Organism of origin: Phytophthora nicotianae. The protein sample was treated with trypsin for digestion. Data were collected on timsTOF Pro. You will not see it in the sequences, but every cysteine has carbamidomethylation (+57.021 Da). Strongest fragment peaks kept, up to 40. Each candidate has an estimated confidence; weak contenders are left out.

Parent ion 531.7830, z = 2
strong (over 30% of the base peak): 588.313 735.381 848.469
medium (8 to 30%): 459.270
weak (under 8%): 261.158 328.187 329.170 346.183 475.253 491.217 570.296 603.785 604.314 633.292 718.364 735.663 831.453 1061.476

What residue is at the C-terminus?
R (arginine).

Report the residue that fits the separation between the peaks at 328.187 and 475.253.
The spacing comes out at 147.066. That corresponds to phenylalanine (F), residue mass 147.068.

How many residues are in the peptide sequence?
Peptide length = 9 residues.

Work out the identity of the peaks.
346.183 y_3 +NGR | 459.270 y_4 +L | 588.313 y_5 +E | 735.381 y_6 +F | 848.469 y_7 +I | 328.187 b_3 +DVI | 475.253 b_4 +F | 570.296 y_5-18 | 718.364 y_6-17

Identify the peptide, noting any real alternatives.
  DVIFELNGR | 0.99

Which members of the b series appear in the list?
b3 and b4.

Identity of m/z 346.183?
The peak at m/z 346.183 is the ion y_3, which here means the last 3 residues (NGR), charge 1+.

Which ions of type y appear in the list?
y3, y4, y5, y6 and y7.